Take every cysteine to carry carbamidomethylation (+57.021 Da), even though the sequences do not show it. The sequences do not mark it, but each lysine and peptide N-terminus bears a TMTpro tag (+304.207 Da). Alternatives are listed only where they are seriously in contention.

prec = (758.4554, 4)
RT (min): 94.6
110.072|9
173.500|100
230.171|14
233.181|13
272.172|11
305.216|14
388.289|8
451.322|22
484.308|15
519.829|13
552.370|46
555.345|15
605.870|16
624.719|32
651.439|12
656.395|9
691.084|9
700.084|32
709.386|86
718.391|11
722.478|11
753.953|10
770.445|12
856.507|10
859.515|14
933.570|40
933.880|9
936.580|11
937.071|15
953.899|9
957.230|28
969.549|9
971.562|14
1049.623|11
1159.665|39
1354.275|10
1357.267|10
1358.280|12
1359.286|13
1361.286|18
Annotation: y1 +K (451.322); y2 +T (552.370); y3 +V (651.439); y4 +A (722.478); y6 +PN (933.570); y8 +PE (1159.665); b3++ +KTE (484.308); b4++ +A (519.829); b5++ +A (555.345); b6++ +T (605.870); b7++ +T (656.395); b10++ +AGK (936.580); b10+++ (624.719); b12++ +PE (1049.623); b12+++ (700.084); b14+++ +PN (770.445); parent-H2O++++ (753.953); intact tag (305.216)
Peptide candidates:
1) KTEAATTAGKPEPNAVTK 99%
Calculated monoisotopic mass: 3029.7867 Da; Bond coverage: 11 of 17; From protein: Microtubule-associated protein 4 (Map4, P27546); Residues: 932-949; Measured neutral mass: 3029.792 Da; Residues the ladder does not order: K1-E3, A8-K10, P11-E12, P13-N14

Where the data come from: The specimen is from Mus musculus. Protein cleavage by trypsin. Instrument and fragmentation method: Orbitrap Fusion, HCD.